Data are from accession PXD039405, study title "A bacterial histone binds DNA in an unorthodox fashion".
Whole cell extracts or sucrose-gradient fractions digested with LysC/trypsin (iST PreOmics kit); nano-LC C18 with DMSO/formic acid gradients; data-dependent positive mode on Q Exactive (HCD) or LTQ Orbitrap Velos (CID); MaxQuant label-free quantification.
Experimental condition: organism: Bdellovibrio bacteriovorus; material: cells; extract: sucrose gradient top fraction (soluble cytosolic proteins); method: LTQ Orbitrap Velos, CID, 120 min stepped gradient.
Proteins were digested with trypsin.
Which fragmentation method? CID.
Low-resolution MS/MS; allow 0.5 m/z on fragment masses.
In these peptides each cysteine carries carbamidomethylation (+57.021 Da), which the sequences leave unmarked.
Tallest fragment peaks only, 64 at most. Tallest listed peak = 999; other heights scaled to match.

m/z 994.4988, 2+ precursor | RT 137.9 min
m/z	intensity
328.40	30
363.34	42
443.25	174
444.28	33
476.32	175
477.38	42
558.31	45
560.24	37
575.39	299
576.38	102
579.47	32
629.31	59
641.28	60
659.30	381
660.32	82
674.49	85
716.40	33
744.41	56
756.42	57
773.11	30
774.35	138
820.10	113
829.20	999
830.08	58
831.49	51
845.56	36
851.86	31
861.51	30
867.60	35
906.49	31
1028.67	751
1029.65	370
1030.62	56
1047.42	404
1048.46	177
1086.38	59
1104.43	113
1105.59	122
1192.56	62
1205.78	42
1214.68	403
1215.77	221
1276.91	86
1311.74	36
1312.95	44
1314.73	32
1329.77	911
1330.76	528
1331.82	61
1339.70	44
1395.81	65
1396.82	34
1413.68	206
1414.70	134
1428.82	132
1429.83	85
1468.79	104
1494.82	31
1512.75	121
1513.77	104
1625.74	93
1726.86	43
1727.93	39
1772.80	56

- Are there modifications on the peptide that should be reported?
  No, there is none to report.

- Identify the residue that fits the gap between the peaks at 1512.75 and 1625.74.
  Measured gap 112.99 versus residue mass 113.08: a match to leucine or isoleucine (L/I).

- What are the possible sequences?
  1) DTDPMVDWSGPLVVLTSR - 0.99

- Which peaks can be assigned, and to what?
  y3: 363.34
y4: 476.32
y4 M+1: 477.38
y5-NH3: 558.31
b5: 560.24
y5: 575.39
y5 M+1: 576.38
b6-H2O: 641.28
b6: 659.30
b6 M+1: 660.32
y6: 674.49
b7-H2O: 756.42
b7: 774.35
y15-H2O(2+): 820.10
y15(2+): 829.20
y8-NH3: 867.60
y10: 1028.67
y10 M+1: 1029.65
b9: 1047.42
b9 M+1: 1048.46
b10-H2O: 1086.38
b10: 1104.43
y11: 1214.68
y11 M+1: 1215.77
y12-H2O: 1311.74
b12: 1314.73
y12: 1329.77
y12 M+1: 1330.76
b13-H2O: 1395.81
b13-H2O M+1: 1396.82
b13: 1413.68
b13 M+1: 1414.70
y13: 1428.82
y13 M+1: 1429.83
b14-H2O: 1494.82
b14: 1512.75
b14 M+1: 1513.77
b15: 1625.74
b16: 1726.86
b16 M+1: 1727.93

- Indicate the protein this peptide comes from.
  Tail-specific protease (prc, Q6MP94, Bdellovibrio bacteriovorus), residues 436 to 453.

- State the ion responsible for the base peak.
  The peak at m/z 829.20 comes from y15(2+), that is, the last 15 residues (PMVDWSGPLVVLTSR), charge 2+.

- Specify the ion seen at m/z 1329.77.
  Identity of m/z 1329.77: y12 - the last 12 residues (DWSGPLVVLTSR), charge 1+.

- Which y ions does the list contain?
  y3, y4, y5, y6, y10, y11, y12, y13 and y15.